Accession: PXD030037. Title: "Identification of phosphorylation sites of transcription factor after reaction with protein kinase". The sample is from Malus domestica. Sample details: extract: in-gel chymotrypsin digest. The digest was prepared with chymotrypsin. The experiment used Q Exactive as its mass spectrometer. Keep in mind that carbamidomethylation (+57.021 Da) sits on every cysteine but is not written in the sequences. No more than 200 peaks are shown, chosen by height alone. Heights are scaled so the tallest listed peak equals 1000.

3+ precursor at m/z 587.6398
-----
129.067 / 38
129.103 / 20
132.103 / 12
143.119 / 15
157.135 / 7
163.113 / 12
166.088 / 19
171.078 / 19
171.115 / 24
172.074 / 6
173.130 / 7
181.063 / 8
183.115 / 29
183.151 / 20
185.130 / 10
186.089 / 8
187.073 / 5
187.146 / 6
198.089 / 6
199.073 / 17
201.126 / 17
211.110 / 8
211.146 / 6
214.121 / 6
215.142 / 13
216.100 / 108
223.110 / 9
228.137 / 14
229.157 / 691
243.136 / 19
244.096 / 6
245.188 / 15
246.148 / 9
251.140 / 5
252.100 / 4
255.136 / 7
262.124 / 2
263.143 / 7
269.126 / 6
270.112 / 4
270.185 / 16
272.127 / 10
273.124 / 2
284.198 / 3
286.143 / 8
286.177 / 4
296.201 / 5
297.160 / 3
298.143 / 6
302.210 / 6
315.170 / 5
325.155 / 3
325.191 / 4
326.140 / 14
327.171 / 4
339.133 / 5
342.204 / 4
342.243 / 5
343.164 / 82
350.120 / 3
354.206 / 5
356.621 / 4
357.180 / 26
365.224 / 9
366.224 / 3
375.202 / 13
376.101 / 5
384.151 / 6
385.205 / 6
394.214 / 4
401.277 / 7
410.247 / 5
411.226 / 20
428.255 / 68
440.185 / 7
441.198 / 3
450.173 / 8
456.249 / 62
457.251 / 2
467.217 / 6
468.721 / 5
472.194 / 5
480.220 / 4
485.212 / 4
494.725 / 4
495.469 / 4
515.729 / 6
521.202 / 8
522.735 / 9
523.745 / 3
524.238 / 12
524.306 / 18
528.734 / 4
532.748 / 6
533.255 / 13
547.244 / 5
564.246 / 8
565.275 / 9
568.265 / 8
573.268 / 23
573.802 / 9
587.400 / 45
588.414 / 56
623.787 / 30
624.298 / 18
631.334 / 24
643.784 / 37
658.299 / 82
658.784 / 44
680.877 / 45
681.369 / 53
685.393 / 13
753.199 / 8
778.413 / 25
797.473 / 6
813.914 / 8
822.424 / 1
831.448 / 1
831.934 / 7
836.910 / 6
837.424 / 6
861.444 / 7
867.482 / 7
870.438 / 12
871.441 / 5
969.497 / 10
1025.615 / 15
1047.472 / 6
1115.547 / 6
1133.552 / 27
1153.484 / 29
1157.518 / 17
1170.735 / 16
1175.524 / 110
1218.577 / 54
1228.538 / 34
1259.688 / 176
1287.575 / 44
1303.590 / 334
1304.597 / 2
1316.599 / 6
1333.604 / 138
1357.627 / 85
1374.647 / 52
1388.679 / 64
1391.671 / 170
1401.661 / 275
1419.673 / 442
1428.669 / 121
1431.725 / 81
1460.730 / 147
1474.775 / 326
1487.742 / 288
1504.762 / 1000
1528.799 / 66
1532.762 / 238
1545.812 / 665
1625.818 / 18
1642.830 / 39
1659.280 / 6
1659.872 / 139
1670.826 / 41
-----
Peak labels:
* 132.103 = y(1)
* 173.130 = int. SL-CO
* 183.115 = int. SL-H2O
* 186.089 = int. NA
* 198.089 = b(2)-H2O
* 199.073 = b(2)-NH3
* 201.126 = int. SL
* 211.146 = y(2)-H2O
* 216.100 = b(2)
* 229.157 = y(2)
* 269.126 = b(3)-H2O
* 270.112 = b(3)-NH3
* 342.243 = y(3)
* 384.151 = b(4)-NH3
* 485.212 = b(5)-NH3
* 494.725 = b(9)-NH3++
* 680.877 = y(12)++
* 1025.615 = y(9)
* 1115.547 = b(10)-H2O
* 1133.552 = b(10)
* 1259.688 = y(11)
* 1391.671 = a(13)
* 1401.661 = b(13)-H2O
* 1419.673 = b(13)
* 1474.775 = y(13)
* 1504.762 = a(14)
* 1528.799 = y(14)-NH3
* 1532.762 = b(14)
* 1545.812 = y(14)
* 1642.830 = y(15)-NH3
* 1659.872 = y(15)
Top hit: TNANTPDRLQQASLPL with a sodium ion in place of a proton (+21.982 Da) (unlocalised)
Confidence: very likely
Protein: Chymotrypsinogen A (P00766)
Protein positions: 147-162
Species: Bos taurus
Precursor neutral mass: 1759.898 Da